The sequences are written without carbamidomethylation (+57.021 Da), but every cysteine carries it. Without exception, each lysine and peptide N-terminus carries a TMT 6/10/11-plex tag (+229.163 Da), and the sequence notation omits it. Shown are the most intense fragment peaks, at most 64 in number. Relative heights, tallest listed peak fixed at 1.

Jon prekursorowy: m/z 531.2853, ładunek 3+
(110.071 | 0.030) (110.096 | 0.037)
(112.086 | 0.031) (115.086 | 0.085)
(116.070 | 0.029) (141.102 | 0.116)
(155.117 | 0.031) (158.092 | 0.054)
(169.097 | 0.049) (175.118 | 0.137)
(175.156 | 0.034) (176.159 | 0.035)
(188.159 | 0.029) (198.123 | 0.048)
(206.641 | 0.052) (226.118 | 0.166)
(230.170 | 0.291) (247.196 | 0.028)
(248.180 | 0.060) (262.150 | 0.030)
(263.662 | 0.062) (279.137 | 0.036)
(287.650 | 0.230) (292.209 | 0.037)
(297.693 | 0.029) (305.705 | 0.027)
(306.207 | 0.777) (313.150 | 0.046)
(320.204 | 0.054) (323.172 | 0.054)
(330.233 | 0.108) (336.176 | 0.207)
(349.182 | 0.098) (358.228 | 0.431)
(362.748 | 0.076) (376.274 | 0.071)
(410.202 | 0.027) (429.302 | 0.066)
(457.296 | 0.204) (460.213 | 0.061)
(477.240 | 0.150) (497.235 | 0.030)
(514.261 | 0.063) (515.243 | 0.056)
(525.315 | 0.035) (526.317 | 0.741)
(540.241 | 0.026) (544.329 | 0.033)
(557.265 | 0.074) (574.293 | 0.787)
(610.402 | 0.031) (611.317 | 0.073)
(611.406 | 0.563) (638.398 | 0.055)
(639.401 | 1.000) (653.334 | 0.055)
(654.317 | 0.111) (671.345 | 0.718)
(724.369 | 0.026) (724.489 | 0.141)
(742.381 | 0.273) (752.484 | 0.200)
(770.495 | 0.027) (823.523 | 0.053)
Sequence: QVS(ph)LIAPPQSSR (0.99)
Mods: phosphorylation on S3; Formula: C63[13C]4H116N18[15N]O23P; Monoisotopic mass: 1590.8334 Da; Explained intensity: 71%; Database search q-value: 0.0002; Precursor neutral mass: 1590.834 Da; Residues whose order the peaks leave open: S3-I5
Identified fragments:
112.086,imm(R-NH3)
141.102,int. AP-CO
158.092,y1-NH3
169.097,int. AP
175.118,y1
198.123,int. PQ-CO
226.118,int. PQ
230.170,tag ion
262.150,y2
279.137,y5-NH3 2+
287.650,y5 2+
313.150,int. PQS
323.172,int. PPQ
330.233,a1
336.176,y6 2+
349.182,y3
358.228,b1
410.202,int. PPQS
429.302,a2
457.296,b2
460.213,y4-NH3
477.240,y4
497.235,int. PPQSS
526.317,b3-H3PO4
557.265,y5-NH3
574.293,y5
639.401,b4-H3PO4
653.334,y6-H2O
654.317,y6-NH3
671.345,y6
724.369,y7-H2O
742.381,y7
752.484,b5-H3PO4
823.523,b6-H3PO4

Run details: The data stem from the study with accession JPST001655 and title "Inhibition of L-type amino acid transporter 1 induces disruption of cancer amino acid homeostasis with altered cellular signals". The origin of the sample is Homo sapiens. Sample details: material: biliary tract cancer cells; strain: KKU-100; time: 30 min; extract: Fe(III)-IMAC phosphopeptide enrichment. Proteins were subjected to digestion with trypsin. Spectra from Q Exactive.